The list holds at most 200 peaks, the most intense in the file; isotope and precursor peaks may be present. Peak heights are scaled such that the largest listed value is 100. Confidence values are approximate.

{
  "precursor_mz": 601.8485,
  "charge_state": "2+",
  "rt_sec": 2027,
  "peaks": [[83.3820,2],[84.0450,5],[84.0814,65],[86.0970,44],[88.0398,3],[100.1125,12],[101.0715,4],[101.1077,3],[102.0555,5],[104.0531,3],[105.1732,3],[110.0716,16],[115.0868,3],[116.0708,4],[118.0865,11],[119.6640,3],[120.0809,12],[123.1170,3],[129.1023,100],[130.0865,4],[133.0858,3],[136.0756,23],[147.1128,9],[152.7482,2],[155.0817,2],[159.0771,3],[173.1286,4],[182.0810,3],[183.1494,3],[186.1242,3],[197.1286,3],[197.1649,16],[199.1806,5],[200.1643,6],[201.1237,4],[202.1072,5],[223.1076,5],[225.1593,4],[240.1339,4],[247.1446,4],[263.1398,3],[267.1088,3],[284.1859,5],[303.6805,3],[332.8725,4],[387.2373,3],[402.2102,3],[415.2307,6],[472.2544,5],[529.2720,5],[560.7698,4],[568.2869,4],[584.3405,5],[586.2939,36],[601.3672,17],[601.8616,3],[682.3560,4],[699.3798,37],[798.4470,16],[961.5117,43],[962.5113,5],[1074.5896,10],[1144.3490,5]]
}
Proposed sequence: KLYVIGGGPNGK
Confidence in the match: 0.99
Mods: none
Formula: C55H91N15O15
Mass error: +0.4 ppm
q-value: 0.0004
Protein match: Kelch-like protein 6 (KLHL6, Q8WZ60)
Taxon: Homo sapiens
Ions assigned: 84.0814 [imm K-NH3] | 86.0970 [imm L/I] | 101.1077 [a1] | 129.1023 [y1-H2O] | 130.0865 [y1-NH3] | 136.0756 [imm Y] | 147.1128 [y1] | 155.0817 [int GP] | 186.1242 [y2-H2O] | 225.1593 [b2-NH3] | 263.1398 [int YV] | 387.2373 [b3-H2O] | 415.2307 [y4] | 472.2544 [y5] | 529.2720 [y6] | 586.2939 [y7] | 682.3560 [y8-NH3] | 699.3798 [y8] | 798.4470 [y9] | 961.5117 [y10] | 962.5113 [y10 iso1] | 1074.5896 [y11]

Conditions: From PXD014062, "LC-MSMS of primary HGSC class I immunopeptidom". The biological material was derived from Homo sapiens. Sample details: material: ovarian tumor tissue; clinical group: high-grade serous ovarian carcinoma; extract: MHC class I immunoprecipitated peptides (W6/32). The spectra come from peptides that were not subjected to protease digestion. What were the spectra measured on? Q Exactive HF.